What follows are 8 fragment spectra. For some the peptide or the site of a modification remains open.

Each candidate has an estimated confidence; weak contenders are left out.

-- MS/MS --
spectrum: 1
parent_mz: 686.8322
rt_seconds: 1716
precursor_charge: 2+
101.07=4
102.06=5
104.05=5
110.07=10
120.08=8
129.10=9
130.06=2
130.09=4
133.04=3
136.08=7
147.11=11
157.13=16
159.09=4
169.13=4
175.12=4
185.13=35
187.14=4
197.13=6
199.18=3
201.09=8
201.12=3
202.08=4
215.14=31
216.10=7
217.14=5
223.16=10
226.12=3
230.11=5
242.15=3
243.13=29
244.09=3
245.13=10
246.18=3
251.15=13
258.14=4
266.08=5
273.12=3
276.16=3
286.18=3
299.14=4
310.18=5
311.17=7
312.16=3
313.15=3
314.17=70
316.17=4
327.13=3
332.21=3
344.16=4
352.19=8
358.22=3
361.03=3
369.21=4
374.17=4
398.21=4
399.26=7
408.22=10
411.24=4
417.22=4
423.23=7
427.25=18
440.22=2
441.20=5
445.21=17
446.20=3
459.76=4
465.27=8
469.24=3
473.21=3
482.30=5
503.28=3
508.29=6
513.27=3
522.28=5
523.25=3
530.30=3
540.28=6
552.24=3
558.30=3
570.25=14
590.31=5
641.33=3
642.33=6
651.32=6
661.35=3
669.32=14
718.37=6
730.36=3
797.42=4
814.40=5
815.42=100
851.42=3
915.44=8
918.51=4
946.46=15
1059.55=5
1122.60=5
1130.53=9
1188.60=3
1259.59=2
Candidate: LESQTYEVFEK
How sure: very high
PTMs: none
Cleavage: one end was not made by the enzyme
Peak identities:
- imm Q, 101.07
- imm E, 102.06
- imm F, 120.08
- y(1)-18, 129.10
- y(1)-17, 130.09
- imm Y, 136.08
- y(1), 147.11
- a(2), 215.14
- b(2), 243.13
- y(2)-18, 258.14
- y(2), 276.16
- y(3), 423.23
- b(4)-18, 440.22
- b(4)-17, 441.20
- y(4), 522.28
- y(5), 651.32
- y(6), 814.40
- y(7), 915.44
- y(9), 1130.53
- y(10), 1259.59

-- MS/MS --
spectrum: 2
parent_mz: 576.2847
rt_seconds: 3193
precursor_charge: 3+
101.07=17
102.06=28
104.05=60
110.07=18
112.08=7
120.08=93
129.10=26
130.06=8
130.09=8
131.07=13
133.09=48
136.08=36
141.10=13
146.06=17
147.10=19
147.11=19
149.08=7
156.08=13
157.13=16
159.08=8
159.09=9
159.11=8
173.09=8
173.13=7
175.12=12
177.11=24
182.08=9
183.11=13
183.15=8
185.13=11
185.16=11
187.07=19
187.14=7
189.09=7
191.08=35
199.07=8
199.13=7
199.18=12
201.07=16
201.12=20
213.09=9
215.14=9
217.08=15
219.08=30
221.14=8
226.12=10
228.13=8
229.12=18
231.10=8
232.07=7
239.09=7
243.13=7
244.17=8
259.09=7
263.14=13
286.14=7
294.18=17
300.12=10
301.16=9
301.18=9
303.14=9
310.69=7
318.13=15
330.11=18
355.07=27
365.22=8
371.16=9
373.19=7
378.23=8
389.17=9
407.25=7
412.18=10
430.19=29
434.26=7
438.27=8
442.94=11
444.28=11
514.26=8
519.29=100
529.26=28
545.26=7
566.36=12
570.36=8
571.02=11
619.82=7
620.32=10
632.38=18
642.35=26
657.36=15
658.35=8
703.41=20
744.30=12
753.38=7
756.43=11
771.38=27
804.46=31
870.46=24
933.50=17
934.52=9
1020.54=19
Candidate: EEVGEEAIVELVEN(-nh3)GK
How sure: moderate
Peak identities:
- a(1), 102.06
- y(1)-18, 129.10
- y(1)-17, 130.09
- y(1), 147.11
- a(2), 231.10
- b(2), 259.09
- y(3), 301.16
- y(4)-18, 412.18
- y(4), 430.19
- y(5), 529.26
- y(6), 642.35
- b(7), 744.30
- y(7)-18, 753.38
- y(7), 771.38
- y(8), 870.46

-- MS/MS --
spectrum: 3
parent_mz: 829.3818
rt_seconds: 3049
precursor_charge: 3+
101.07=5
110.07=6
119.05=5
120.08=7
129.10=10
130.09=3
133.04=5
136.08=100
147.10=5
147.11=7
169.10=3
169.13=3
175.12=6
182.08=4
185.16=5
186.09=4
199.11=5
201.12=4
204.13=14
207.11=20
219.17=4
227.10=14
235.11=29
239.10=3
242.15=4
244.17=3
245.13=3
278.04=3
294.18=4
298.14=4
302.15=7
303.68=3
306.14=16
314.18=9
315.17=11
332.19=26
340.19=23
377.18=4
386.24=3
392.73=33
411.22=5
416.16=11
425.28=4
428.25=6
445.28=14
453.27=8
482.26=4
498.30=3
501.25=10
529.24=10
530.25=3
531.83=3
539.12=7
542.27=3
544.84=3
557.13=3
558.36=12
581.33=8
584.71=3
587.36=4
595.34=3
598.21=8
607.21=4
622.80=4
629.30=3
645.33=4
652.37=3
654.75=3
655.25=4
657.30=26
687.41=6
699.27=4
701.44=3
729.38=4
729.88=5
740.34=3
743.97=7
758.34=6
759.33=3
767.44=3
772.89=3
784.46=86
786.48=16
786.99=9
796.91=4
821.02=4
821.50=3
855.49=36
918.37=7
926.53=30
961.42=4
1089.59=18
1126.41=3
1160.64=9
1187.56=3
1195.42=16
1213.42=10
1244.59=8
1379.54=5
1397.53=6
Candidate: DYHLQTC(cam)C(triox)GSLAYAAPELIQGK
How sure: high
PTMs: carbamidomethylation on C7 and trioxidation on C8
Peak identities:
- imm Q, 101.07
- imm H, 110.07
- y(1)-18, 129.10
- y(1)-17, 130.09
- imm C(cam), 133.04
- imm Y, 136.08
- y(1), 147.11
- internal AP, 169.10
- internal QG, 186.09
- internal PE-28, 199.11
- internal SL, 201.12
- y(2), 204.13
- internal AY-28, 207.11
- internal PE, 227.10
- internal AY, 235.11
- internal LQ, 242.15
- internal APE, 298.14
- internal AYA, 306.14
- y(3)-18, 314.18
- y(3)-17, 315.17
- y(3), 332.19
- internal PEL, 340.19
- internal AYAA, 377.18
- y(7)^2, 392.73
- internal APEL, 411.22
- b(3), 416.16
- y(8)^2, 428.25
- y(4), 445.28
- internal PELI, 453.27
- a(4), 501.25
- b(4), 529.24
- internal YHLQ, 542.27
- y(5), 558.36
- internal PELIQ, 581.33
- b(10)-18^2, 598.21
- b(10)^2, 607.21
- a(5), 629.30
- b(11)-18^2, 654.75
- b(11)-17^2, 655.25
- b(5), 657.30
- y(6), 687.41
- b(12)^2, 699.27
- b(6)-18, 740.34
- b(6), 758.34
- y(7)-17, 767.44
- y(7), 784.46
- y(8), 855.49
- b(7), 918.37
- y(9), 926.53
- y(10), 1089.59
- b(9), 1126.41
- y(11), 1160.64
- b(10)-18, 1195.42
- b(10), 1213.42
- b(12)-18, 1379.54
- b(12), 1397.53

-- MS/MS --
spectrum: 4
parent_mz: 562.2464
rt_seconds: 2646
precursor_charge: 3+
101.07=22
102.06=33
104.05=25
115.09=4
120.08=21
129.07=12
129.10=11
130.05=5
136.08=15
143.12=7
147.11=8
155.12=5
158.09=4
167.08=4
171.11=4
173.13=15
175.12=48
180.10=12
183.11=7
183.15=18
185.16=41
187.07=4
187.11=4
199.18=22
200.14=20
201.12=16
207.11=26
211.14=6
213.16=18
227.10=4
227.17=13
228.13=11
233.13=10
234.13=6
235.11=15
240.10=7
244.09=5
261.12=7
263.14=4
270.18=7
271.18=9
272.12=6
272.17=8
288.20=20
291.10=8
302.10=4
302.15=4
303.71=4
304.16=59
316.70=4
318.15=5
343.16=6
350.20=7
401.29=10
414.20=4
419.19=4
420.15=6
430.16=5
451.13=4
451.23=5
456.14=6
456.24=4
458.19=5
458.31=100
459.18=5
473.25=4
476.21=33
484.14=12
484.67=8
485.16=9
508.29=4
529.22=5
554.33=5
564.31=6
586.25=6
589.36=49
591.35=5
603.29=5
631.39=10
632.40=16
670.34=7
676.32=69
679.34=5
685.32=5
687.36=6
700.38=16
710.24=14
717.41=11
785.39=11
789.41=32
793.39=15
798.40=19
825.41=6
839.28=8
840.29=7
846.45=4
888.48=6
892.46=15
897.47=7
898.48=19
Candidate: IM(ox)GIPEEEQMGLLR with an iron(III) ion in place of three protons (+52.911 Da) (unlocalised)
How sure: high
Peak identities:
- imm Q, 101.07
- imm E, 102.06
- imm M, 104.05
- y(1)-17, 158.09
- y(1), 175.12
- a(2), 233.13
- b(2), 261.12
- y(2)-17, 271.18
- y(2), 288.20
- internal MGL, 302.15
- b(3), 318.15
- y(3), 401.29
- y(4), 458.31
- y(5), 589.36
- y(6)-17, 700.38
- b(6), 710.24
- y(6), 717.41
- b(7), 839.28
- y(7), 846.45

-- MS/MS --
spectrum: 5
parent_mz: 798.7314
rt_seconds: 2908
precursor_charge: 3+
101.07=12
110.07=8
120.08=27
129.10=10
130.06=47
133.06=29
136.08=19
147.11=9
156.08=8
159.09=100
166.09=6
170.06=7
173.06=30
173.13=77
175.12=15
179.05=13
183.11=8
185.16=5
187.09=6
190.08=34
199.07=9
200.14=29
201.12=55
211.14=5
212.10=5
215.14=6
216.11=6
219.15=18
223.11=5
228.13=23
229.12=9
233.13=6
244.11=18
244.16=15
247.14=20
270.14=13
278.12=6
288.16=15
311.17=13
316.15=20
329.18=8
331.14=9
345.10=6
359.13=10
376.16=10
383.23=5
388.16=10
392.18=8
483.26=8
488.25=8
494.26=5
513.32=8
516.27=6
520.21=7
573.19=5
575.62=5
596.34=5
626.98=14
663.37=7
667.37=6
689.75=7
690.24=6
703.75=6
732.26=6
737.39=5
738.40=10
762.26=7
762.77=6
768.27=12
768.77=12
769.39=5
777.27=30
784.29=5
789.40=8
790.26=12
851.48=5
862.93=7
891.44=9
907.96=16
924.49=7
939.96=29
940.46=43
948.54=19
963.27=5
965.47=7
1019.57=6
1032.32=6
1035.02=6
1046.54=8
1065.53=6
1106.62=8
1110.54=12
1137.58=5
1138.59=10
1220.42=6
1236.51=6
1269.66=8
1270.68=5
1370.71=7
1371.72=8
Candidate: TVSLDPGPLEQFPHSM(ox)EPQLR
How sure: very high
PTMs: oxidation on M16
Cleavage: one end was not made by the enzyme
Peak identities:
- imm Q, 101.07
- imm H, 110.07
- imm F, 120.08
- a(2), 173.13
- y(1), 175.12
- b(2)-18, 183.11
- b(2), 201.12
- b(3)-18, 270.14
- b(3), 288.16
- internal SLD, 316.15
- b(4)-18, 383.23
- internal PGPLE, 494.26
- y(4), 513.32
- b(5), 516.27
- y(6), 789.40
- y(14)^2, 862.93
- y(15)^2, 891.44
- y(16)-64^2, 907.96
- y(16)^2, 939.96
- y(16)^2+i, 940.46
- y(9)-64, 1046.54
- y(9), 1110.54
- b(11), 1137.58

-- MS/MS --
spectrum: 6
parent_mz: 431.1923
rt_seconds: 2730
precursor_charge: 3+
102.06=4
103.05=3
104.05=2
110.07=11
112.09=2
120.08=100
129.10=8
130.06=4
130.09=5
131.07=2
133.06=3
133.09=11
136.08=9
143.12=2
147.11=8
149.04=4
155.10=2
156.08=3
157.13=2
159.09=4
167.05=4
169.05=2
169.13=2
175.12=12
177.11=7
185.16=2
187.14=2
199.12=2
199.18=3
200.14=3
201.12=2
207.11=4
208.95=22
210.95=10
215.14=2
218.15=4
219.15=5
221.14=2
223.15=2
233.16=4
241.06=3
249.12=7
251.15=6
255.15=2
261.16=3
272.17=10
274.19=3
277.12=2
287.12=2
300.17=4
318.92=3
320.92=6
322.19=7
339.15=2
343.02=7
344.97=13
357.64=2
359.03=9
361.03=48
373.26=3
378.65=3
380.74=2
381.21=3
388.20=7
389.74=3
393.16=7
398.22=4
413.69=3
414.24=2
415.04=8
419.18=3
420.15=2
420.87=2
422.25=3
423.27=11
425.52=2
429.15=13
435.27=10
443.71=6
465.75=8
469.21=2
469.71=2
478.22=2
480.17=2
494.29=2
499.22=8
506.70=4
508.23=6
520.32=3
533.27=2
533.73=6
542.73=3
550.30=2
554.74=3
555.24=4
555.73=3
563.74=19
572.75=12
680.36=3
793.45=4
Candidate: FEELNADLFR with a potassium ion in place of a proton (+37.956 Da); the site is not settled
How sure: high
Peak identities:
- imm E, 102.06
- imm R-17, 112.09
- imm F, 120.08
- y(1), 175.12
- a(2), 249.12
- b(2), 277.12
- y(2), 322.19
- y(8)^3, 339.15
- y(6)-17^2, 378.65
- p-17^3, 425.52
- y(3), 435.27
- y(7)^2, 443.71
- y(8)-18^2, 499.22
- y(8)^2, 508.23
- y(9)-18^2, 563.74
- y(9)^2, 572.75

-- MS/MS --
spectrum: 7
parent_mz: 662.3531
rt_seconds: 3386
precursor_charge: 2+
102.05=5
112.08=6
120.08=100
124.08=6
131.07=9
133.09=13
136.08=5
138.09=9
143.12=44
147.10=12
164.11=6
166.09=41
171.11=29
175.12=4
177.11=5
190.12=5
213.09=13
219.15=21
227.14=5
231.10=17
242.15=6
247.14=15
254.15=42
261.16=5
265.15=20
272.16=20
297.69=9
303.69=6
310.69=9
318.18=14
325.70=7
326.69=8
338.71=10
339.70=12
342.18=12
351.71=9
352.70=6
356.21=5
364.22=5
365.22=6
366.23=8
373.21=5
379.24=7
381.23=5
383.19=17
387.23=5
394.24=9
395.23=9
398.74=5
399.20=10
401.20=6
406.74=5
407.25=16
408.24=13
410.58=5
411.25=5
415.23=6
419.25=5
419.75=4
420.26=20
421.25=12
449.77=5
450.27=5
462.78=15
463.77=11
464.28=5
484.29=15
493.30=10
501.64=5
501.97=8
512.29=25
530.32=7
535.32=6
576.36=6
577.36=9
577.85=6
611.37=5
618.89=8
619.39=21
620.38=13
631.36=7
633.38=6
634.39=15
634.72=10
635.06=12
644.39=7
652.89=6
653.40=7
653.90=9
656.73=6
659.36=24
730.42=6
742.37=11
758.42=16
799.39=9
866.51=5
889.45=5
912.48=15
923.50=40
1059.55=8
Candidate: GITEPPFGIFVF
How sure: very high
PTMs: none
Cleavage: one end was not made by the enzyme
Peak identities:
- imm E, 102.05
- imm F, 120.08
- a(2), 143.12
- y(1), 166.09
- b(2), 171.11
- y(2)-18, 247.14
- b(3)-18, 254.15
- y(2), 265.15
- b(3), 272.16
- internal FGI, 318.18
- internal PPF, 342.18
- a(4), 373.21
- b(4)-18, 383.19
- b(4), 401.20
- internal PFGI, 415.23
- internal PPFGI, 512.29
- internal PPFGIF, 659.36
- b(7), 742.37
- b(8), 799.39
- b(9), 912.48
- y(8), 923.50
- b(10), 1059.55

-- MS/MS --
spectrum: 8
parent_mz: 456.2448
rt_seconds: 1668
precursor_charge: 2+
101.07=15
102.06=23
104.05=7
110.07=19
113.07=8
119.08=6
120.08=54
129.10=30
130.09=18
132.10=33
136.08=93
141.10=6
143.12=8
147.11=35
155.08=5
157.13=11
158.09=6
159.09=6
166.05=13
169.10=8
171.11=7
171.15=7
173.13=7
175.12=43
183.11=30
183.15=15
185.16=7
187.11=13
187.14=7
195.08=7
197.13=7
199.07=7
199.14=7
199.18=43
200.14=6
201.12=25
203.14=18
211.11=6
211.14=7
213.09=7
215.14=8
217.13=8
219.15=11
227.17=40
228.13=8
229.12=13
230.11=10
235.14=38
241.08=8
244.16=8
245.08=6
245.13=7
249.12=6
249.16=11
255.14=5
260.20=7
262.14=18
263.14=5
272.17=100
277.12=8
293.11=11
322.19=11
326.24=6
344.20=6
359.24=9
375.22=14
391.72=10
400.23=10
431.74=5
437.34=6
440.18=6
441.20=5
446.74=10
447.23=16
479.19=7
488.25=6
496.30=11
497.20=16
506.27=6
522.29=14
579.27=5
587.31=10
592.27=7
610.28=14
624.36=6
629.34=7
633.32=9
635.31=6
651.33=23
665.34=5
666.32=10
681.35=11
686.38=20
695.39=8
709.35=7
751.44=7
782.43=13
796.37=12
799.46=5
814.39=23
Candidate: ETHEIVAL
How sure: moderate
Peak identities:
- a(1), 102.06
- imm H, 110.07
- y(1), 132.10
- y(2), 203.14
- b(2)-18, 213.09
- b(4)-18, 479.19
- b(4), 497.20
- b(5)-18, 592.27
- b(5), 610.28
- b(6), 709.35

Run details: The sample is from Homo sapiens. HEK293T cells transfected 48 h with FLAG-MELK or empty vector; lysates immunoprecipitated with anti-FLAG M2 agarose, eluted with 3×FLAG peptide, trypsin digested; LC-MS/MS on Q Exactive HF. Enzyme: trypsin. Fragmentation by HCD; spectra measured on Q Exactive HF.